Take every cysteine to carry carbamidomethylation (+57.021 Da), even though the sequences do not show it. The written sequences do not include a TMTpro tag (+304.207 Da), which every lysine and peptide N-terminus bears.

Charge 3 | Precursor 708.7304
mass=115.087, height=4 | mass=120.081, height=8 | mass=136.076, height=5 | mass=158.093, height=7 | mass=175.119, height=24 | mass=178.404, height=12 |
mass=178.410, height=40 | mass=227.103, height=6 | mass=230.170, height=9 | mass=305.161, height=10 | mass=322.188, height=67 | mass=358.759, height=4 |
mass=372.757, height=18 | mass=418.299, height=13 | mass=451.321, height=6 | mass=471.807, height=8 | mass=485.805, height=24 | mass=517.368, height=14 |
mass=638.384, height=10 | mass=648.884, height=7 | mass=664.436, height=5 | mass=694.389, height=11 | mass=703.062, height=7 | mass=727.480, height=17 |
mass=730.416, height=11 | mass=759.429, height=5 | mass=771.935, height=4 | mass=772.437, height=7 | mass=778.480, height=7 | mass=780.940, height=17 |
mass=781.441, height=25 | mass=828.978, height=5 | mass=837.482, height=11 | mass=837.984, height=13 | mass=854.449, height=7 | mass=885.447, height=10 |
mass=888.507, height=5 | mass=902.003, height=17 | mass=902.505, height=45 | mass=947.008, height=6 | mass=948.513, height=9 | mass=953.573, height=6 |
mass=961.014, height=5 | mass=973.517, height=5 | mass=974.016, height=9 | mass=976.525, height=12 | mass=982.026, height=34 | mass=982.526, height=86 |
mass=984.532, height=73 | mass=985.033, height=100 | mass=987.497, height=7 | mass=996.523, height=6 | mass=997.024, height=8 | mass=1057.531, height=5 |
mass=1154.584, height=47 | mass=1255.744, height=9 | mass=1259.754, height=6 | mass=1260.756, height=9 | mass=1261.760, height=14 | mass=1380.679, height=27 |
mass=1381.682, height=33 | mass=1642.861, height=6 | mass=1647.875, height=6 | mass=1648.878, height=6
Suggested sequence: LVARPEPATGYTLEFR
Match confidence: 99%
Monoisotopic mass: 2123.1700 Da; Bond coverage: 12 of 15; Protein: Fascin (FSCN1, Q16658); Protein positions: 202-217; Organism: Homo sapiens; Stretches of unproven order: A3-R4, P5-E6, A8-T9
Fragment ions: {"y1 +R": 175.12, "y2 +F": 322.19, "y7": 885.45, "y9 +AT": 1057.53, "y10 +P": 1154.58, "y12 +PE": 1380.68, "b1 +L": 418.30, "b2 +V": 517.37, "b4 2+ +AR": 372.76, "b6 2+ +PE": 485.81, "b10 2+": 648.88, "b11 2+ +Y": 730.42, "b12 2+ +T": 780.94, "b13 2+ +L": 837.48, "b14 2+ +E": 902.00, "y1-NH3": 158.09, "y2-NH3": 305.16, "b4-NH3": 727.48, "b6-NH3": 953.57, "b12-H2O 2+": 771.94, "precursor-NH3 3+": 703.06, "immonium F": 120.08, "immonium Y": 136.08, "b12-H2O 2+ isotope": 772.44, "b12 2+ isotope": 781.44, "b13 2+ isotope": 837.98, "y12 isotope": 1381.68}

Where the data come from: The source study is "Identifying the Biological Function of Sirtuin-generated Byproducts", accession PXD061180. The sample analysed here came from Homo sapiens. Recorded for this sample: strain: HCT116; material: cell lysate; extract: soluble fraction after 48-58 °C heat gradient; multiplexed treatments: water control, O-acetyl-ADP-ribose, ADP-ribose, nicotinamide, NAD, AMP (1 mM each). Protease: trypsin. Spectra from Orbitrap Fusion Lumos, fragmentation method HCD.